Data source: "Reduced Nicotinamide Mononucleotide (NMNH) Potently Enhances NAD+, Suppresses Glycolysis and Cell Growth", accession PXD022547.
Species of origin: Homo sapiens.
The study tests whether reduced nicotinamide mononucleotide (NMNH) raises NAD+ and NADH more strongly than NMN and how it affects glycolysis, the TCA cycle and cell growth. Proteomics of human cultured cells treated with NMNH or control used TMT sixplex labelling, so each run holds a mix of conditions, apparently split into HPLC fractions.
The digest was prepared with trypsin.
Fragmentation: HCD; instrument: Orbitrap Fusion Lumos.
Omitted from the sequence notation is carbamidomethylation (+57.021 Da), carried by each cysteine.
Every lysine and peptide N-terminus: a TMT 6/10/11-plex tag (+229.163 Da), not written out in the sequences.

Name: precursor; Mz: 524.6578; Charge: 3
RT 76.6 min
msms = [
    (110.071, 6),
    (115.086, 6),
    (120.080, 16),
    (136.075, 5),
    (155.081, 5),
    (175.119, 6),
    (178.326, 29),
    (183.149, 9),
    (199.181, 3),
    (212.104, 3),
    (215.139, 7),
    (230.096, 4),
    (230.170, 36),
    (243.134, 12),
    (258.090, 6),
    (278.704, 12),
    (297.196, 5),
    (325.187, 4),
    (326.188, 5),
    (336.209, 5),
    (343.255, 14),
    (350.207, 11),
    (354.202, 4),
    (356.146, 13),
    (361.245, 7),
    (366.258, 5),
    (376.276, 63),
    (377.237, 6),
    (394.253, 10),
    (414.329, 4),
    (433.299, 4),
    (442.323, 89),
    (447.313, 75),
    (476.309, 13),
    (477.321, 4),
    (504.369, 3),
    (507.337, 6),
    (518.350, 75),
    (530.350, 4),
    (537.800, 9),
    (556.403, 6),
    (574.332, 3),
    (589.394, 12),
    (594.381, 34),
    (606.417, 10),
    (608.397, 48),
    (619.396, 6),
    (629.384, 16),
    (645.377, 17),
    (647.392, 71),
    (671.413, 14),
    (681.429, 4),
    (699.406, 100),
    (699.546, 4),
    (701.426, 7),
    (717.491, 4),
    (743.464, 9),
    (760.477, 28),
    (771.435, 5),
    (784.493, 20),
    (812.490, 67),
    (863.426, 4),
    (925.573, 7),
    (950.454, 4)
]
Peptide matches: {"LVPCILEAAK": "99%"}
PTMs: only the fixed ones
Calculated monoisotopic mass: 1570.9522 Da
Bond coverage: 8 of 9
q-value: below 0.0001
Protein match: Protein SAAL1 (SAAL1, Q96ER3)
Residues: 245-254
Order not shown by the fragments: P3-C4
Labelled peaks:
- 376.276: y1
- 447.313: y2
- 518.350: y3
- 647.392: y4
- 760.477: y5
- 343.255: b1
- 442.323: b2
- 699.406: b4
- 812.490: b5
- 925.573: b6
- 629.384: y4-H2O
- 414.329: a2
- 671.413: a4
- 784.493: a5
- 215.139: int LE-CO
- 230.096: int PC-CO
- 243.134: int LE
- 258.090: int PC
- 230.170: whole tag